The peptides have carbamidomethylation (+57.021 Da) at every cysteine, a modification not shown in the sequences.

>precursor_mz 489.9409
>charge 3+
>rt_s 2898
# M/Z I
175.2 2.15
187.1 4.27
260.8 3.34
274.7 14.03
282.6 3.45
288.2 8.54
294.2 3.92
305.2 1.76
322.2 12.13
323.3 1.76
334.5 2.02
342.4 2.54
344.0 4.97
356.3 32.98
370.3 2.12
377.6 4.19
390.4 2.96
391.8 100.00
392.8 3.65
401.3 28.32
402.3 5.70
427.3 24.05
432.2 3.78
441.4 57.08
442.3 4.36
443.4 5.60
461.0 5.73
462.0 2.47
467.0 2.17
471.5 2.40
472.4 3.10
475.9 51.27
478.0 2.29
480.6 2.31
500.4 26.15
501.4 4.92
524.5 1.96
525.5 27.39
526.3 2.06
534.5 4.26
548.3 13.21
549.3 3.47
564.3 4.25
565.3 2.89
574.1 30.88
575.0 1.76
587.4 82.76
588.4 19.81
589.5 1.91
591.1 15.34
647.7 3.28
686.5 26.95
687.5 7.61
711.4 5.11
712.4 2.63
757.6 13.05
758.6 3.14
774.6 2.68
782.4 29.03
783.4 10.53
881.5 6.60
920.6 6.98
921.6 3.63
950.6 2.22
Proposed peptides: {"IPGWQAEVGKLNR": "90%"}
Elemental formula: C66H106N20O18
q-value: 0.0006
Protein match: Krueppel-like factor 11 (KLF11, O14901)
Protein positions: 482-494
Measured neutral mass: 1466.801 Da
Peak annotations: 175.2 (y1), 587.4 (y5), 294.2 (y5²⁺), 686.5 (y6), 344.0 (y6²⁺), 401.3 (y10³⁺), 782.4 (b7), 391.8 (b7²⁺), 881.5 (b8), 441.4 (b8²⁺), 564.3 (b5-H2O), 588.4 (y5 13C), 687.5 (y6 13C), 783.4 (b7 13C)

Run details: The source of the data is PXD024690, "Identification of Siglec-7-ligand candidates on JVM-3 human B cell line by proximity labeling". Derived from Homo sapiens. Recorded for this sample: strain: JVM-3; material: cells; treatment: Siglec-7-Fc bait; extract: streptavidin pull-down of proximity-biotinylated proteins. Enzymatic digestion was performed using trypsin. Data were collected with CID fragmentation on LTQ Orbitrap Elite. Fragments were measured at unit resolution, so match them within 0.5 m/z.